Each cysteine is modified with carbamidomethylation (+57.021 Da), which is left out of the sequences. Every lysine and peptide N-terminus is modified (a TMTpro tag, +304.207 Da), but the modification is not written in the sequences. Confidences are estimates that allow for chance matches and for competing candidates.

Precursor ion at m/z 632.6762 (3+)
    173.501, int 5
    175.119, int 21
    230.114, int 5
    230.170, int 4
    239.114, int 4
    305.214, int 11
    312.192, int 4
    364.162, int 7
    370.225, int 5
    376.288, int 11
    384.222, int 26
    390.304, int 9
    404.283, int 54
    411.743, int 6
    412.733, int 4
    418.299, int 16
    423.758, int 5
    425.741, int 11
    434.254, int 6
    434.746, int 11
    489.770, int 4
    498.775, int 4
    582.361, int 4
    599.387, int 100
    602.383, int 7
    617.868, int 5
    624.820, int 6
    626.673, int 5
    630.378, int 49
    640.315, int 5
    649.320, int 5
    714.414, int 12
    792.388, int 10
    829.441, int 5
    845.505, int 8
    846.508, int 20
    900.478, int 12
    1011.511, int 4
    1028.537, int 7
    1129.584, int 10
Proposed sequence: VPEHTQADDPTLLR (0.99)
Modified residues: only the fixed ones; Calculated monoisotopic mass: 1895.0073 Da; Error: -0.3 ppm; Matched intensity: 80%; Bond coverage: 9 of 13; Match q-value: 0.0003; Protein: Translation initiation factor eIF2B subunit delta (Eif2b4, Q63186); Neutral mass: 1895.007 Da
Explained peaks:
    173.501, int 5 n/a
    175.119, int 21 y1
    230.114, int 5 int TQ
    230.170, int 4 n/a
    239.114, int 4 int HT
    305.214, int 11 whole tag
    312.192, int 4 int PTL
    364.162, int 7 int PEH
    370.225, int 5 n/a
    376.288, int 11 a1
    384.222, int 26 b4^2+
    390.304, int 9 n/a
    404.283, int 54 b1
    411.743, int 6 n/a
    412.733, int 4 n/a
    418.299, int 16 n/a
    423.758, int 5 n/a
    425.741, int 11 b5-H2O^2+
    434.254, int 6 n/a
    434.746, int 11 b5^2+
    489.770, int 4 b6-H2O^2+
    498.775, int 4 b6^2+
    582.361, int 4 y5-NH3
    599.387, int 100 y5
    602.383, int 7 a3
    617.868, int 5 n/a
    624.820, int 6 y11-H2O^2+
    626.673, int 5 prec-H2O^3+
    630.378, int 49 b3
    640.315, int 5 b9-H2O^2+
    649.320, int 5 b9^2+
    714.414, int 12 y6
    792.388, int 10 n/a
    829.441, int 5 y7
    845.505, int 8 n/a
    846.508, int 20 n/a
    900.478, int 12 y8
    1011.511, int 4 y9-NH3
    1028.537, int 7 y9
    1129.584, int 10 y10

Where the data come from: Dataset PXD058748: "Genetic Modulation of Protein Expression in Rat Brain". Sample from Rattus norvegicus. Conditions of this sample: material: whole brain. The protease here was trypsin. MS instrument: Orbitrap Fusion | fragmentation: HCD.